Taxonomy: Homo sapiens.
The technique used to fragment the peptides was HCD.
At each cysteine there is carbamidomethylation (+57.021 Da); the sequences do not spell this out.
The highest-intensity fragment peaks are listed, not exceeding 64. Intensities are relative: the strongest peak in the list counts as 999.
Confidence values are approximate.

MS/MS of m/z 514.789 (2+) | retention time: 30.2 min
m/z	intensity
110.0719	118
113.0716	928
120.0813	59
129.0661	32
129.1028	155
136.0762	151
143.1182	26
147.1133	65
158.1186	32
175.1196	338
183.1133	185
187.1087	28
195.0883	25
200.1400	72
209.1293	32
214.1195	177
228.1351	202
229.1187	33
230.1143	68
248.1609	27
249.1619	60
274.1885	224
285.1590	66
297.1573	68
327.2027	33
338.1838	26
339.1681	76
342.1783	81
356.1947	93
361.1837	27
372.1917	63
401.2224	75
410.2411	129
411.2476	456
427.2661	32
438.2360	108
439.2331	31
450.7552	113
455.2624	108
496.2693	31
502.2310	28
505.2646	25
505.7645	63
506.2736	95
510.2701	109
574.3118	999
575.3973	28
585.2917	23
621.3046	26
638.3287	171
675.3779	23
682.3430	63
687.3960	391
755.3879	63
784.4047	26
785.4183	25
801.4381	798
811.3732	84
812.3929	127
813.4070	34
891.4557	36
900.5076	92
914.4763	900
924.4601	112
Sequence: GAVNLYHVR (confidence 99%)
Modifications: none
Formula: C46H73N15O12
Calculated mass: 1027.5563 Da
Backbone bonds with an ion: 7 of 8
Source protein: Proteasome subunit beta type-5 (PSMB5, P28074)
Location: 231-239
Taxon: Homo sapiens
Observed mass: 1027.563 Da
Ion assignments:
175.1196 → y1
274.1885 → y2
411.2476 → y3
574.3118 → y4
687.3960 → y5
801.4381 → y6
401.2224 → y6²⁺
900.5076 → y7
450.7552 → y7²⁺
129.0661 → b2
228.1351 → b3
342.1783 → b4
455.2624 → b5
755.3879 → b7
438.2360 → b5-NH3
200.1400 → a3
427.2661 → a5
506.2736 → precursor-NH3²⁺
214.1195 → VN internal
285.1590 → AVN internal
327.2027 → VNL internal
110.0719 → immonium H
136.0762 → immonium Y